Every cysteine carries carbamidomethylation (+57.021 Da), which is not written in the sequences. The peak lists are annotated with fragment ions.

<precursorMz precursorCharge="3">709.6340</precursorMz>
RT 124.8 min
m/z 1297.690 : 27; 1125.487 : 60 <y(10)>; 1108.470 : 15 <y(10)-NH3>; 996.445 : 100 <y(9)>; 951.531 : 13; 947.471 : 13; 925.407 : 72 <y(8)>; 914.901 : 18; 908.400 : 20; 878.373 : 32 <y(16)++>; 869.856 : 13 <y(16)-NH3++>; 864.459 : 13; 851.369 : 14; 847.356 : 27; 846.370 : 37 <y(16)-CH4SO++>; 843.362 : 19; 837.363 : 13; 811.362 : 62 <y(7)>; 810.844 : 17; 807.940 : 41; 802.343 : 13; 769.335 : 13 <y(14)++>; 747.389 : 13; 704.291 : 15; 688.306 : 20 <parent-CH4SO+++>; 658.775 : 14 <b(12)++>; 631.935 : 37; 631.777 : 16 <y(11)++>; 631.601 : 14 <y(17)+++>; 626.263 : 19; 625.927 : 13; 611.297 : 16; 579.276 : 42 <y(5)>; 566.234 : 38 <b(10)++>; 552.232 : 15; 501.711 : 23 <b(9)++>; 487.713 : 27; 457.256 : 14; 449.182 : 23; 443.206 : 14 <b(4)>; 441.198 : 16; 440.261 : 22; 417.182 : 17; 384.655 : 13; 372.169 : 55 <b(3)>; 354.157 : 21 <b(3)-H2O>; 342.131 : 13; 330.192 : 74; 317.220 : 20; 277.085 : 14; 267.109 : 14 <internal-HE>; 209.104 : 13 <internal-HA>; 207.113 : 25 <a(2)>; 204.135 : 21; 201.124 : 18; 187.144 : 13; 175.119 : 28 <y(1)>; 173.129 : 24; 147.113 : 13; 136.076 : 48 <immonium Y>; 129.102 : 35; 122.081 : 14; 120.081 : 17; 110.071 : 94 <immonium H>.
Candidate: AYHAM[Oxidation]SSTHEANTMAMMAR
Assignment confidence: 0.99
Mass error: -0.0 ppm; From protein: ESAT-6-like protein EsxH (esxH, P9WNK3); Location: 68-86; Observed mass: 2125.880 Da; Order not shown by the fragments: A1-Y2, S6-T8, T13-M14, A15-A18

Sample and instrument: Derived from Mycobacterium tuberculosis H37Rv. Peptides were produced with trypsin as the protease. Instrument = Orbitrap Eclipse.